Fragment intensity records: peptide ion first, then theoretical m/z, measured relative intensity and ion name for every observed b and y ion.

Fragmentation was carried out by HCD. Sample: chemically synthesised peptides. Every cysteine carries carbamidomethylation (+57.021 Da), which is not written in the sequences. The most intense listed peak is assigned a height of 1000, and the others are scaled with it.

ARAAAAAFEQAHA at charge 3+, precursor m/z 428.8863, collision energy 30
221.132 (rel. 30) = b5²⁺
227.114 (rel. 470) = y2
256.651 (rel. 30) = b6²⁺
278.130 (rel. 10) = y5²⁺
292.169 (rel. 20) = b7²⁺
298.151 (rel. 210) = y3
299.183 (rel. 50) = b3
351.664 (rel. 80) = y6²⁺
370.220 (rel. 60) = b4
426.210 (rel. 190) = y4
441.257 (rel. 240) = b5
512.294 (rel. 730) = b6
555.252 (rel. 390) = y5
583.331 (rel. 1000) = b7
607.307 (rel. 10) = y12²⁺
730.399 (rel. 150) = b8
773.358 (rel. 30) = y7
859.442 (rel. 10) = b9

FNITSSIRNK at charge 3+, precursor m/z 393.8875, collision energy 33
147.113 (rel. 230) = y1
261.156 (rel. 80) = y2
262.119 (rel. 230) = b2
309.190 (rel. 80) = y5²⁺
352.706 (rel. 210) = y6²⁺
403.230 (rel. 220) = y7²⁺
417.257 (rel. 110) = y3
459.772 (rel. 40) = y8²⁺
460.253 (rel. 20) = b8²⁺
530.341 (rel. 150) = y4
617.373 (rel. 450) = y5
704.405 (rel. 930) = y6
805.453 (rel. 1000) = y7

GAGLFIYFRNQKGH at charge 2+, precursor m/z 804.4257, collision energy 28
156.077 (rel. 1000) = y1
186.087 (rel. 130) = b3
213.098 (rel. 630) = y2
299.171 (rel. 230) = b4
341.193 (rel. 170) = y3
446.240 (rel. 310) = b5
525.267 (rel. 60) = y8²⁺
559.324 (rel. 120) = b6
581.809 (rel. 120) = y9²⁺
583.295 (rel. 50) = y5
655.344 (rel. 330) = y10²⁺
698.380 (rel. 30) = b12²⁺
711.886 (rel. 60) = y11²⁺
722.387 (rel. 60) = b7
726.891 (rel. 320) = b13²⁺
739.396 (rel. 150) = y6
740.396 (rel. 330) = y12²⁺
775.915 (rel. 40) = y13²⁺
869.456 (rel. 50) = b8
886.464 (rel. 260) = y7
1025.557 (rel. 80) = b9
1049.528 (rel. 600) = y8
1139.600 (rel. 50) = b10
1162.612 (rel. 370) = y9
1267.658 (rel. 120) = b11
1309.680 (rel. 280) = y10
1395.753 (rel. 320) = b12
1452.775 (rel. 370) = b13

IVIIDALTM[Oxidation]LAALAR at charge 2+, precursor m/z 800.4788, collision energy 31
175.119 (rel. 180) = y1
213.160 (rel. 1000) = b2
246.156 (rel. 170) = y2
326.244 (rel. 530) = b3
359.240 (rel. 140) = y3
430.277 (rel. 260) = y4
439.328 (rel. 50) = b4
488.286 (rel. 40) = y9²⁺
501.314 (rel. 190) = y5
554.355 (rel. 40) = b5
614.398 (rel. 160) = y6
625.392 (rel. 150) = b6
637.860 (rel. 30) = y12²⁺
761.434 (rel. 160) = y7
862.482 (rel. 500) = y8
975.566 (rel. 270) = y9
1046.603 (rel. 260) = y10
1161.630 (rel. 580) = y11
1274.714 (rel. 340) = y12
1387.798 (rel. 140) = y13